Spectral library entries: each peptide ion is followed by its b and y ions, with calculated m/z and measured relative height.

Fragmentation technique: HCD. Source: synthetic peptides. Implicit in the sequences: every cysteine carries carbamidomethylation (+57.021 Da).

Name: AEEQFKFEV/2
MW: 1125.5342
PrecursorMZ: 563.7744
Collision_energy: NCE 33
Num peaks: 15
118.086 480 y1
201.087 999 b2
247.129 70 y2
330.130 140 b3
394.197 90 y3
458.188 100 b4
522.292 380 y4
605.257 170 b5
669.361 360 y5
733.352 150 b6
797.419 110 y6
880.420 350 b7
926.462 220 y7
1009.463 110 b8
1055.504 50 y8

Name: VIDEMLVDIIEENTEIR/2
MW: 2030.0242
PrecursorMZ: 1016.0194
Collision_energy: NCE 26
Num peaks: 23
175.119 110 y1
213.160 90 b2
288.203 100 y2
328.187 90 b3
417.246 60 y3
457.229 170 b4
518.293 50 y4
588.270 500 b5
632.336 180 y5
701.354 490 b6
761.379 260 y6
800.422 310 b7
890.421 619 y7
915.449 340 b8
1003.505 799 y8
1028.533 250 b9
1116.589 260 y9
1141.617 80 b10
1231.616 999 y10
1270.660 20 b11
1330.685 539 y11
1443.769 250 y12
1574.809 70 y13

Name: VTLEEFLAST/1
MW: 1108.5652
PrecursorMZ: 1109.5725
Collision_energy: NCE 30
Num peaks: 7
201.123 220 b2
314.207 180 b3
443.250 619 b4
572.293 999 b5
719.361 859 b6
832.445 310 b7
903.482 140 b8